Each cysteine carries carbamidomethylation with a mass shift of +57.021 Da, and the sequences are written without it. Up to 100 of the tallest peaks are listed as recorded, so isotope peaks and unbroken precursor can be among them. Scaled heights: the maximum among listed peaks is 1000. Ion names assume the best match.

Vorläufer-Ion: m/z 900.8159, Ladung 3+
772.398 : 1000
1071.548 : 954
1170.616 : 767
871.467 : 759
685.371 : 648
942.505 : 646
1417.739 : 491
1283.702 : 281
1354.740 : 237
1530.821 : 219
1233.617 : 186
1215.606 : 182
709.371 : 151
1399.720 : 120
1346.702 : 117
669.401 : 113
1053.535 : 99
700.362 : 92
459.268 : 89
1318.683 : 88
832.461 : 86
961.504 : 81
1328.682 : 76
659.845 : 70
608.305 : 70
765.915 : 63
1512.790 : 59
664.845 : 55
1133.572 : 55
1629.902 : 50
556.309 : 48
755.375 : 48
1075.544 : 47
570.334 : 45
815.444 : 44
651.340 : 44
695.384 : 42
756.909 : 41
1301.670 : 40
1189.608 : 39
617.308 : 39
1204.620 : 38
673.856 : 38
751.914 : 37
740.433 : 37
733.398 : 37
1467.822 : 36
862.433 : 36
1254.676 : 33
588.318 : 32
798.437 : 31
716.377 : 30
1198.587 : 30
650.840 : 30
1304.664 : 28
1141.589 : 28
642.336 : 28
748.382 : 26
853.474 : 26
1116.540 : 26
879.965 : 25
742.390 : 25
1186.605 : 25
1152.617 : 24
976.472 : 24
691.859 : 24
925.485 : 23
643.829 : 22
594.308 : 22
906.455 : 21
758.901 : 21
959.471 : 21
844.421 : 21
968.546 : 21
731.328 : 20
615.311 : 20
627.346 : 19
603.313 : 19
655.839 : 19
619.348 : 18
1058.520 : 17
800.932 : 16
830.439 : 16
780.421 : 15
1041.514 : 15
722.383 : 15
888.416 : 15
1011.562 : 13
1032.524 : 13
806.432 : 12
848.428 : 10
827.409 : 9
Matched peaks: {"459.268": "y4", "556.309": "b5", "588.318": "y5", "608.305": "b11-18^2", "617.308": "b11^2", "664.845": "b12-18^2", "669.401": "b6", "673.856": "b12^2", "685.371": "y6", "700.362": "b13-18^2", "709.371": "b13^2", "755.375": "y7-17", "756.909": "b14-18^2", "765.915": "b14^2", "772.398": "y7", "815.444": "b15^2", "832.461": "b7", "871.467": "y8", "879.965": "b16^2", "925.485": "y9-17", "942.505": "y9", "961.504": "b8", "1053.535": "y10-18", "1058.520": "b9-17", "1071.548": "y10", "1075.544": "b9", "1170.616": "y11", "1215.606": "b11-18", "1233.617": "b11", "1283.702": "y12", "1328.682": "b12-18", "1346.702": "b12", "1354.740": "y13", "1399.720": "b13-18", "1417.739": "b13", "1467.822": "y14", "1530.821": "b14", "1629.902": "b15"}
Best hit: VNKVDLYENGTIAIVEAVSPELGNR (99%)
Modifications: none
Calculated mass: 2699.4130 Da
Error: +4.8 ppm
Matched intensity: 84%
Neutral mass: 2699.426 Da

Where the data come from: Sample source (organism): Arabidopsis thaliana. The study asks how loss of ABC1 atypical kinases changes the protein composition of chloroplast plastoglobules and thylakoids in Arabidopsis. Wild type and null mutants abc1k1, abc1k3 and abc1k6 were grown on soil, and plastoglobule and thylakoid proteins were separated on two gels (biological replicates). Each lane was cut into gel slices and analysed by label-free LC-MS/MS. Sample conditions: strain: Col-0; time: 2.5 weeks growth; medium: soil, 16 hour photoperiod. Protease used: trypsin. Run on Q Exactive.